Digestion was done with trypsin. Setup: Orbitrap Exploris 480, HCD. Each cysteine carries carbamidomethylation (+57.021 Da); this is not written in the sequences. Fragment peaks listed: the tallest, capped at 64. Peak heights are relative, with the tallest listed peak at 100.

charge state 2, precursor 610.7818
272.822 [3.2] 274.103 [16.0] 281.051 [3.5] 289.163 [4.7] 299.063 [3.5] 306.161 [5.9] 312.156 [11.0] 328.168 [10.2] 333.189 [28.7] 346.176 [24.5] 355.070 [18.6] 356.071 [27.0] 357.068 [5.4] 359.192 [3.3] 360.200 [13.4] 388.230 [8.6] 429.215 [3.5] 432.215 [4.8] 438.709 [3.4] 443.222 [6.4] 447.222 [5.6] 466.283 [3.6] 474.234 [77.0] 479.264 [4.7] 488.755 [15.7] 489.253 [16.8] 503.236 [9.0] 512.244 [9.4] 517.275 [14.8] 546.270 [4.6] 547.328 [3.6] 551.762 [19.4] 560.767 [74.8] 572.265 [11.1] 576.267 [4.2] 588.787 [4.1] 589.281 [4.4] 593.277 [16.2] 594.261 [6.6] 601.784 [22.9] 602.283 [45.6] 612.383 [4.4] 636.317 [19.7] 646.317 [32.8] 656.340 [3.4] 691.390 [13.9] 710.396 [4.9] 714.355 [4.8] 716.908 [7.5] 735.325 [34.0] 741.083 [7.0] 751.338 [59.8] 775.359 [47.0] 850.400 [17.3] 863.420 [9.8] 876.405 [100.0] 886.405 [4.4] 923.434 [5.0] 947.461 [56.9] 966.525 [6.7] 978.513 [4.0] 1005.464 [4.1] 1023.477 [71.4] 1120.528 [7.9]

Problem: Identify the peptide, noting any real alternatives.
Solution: SGEPVDFEGQR (confidence 0.99)

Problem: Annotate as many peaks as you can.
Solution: 360.200 -> y3, 636.317 -> y5, 751.338 -> y6, 850.400 -> y7, 947.461 -> y8, 474.234 -> y8^2+, 274.103 -> b3, 312.156 -> PVD internal

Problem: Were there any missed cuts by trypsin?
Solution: No missed sites.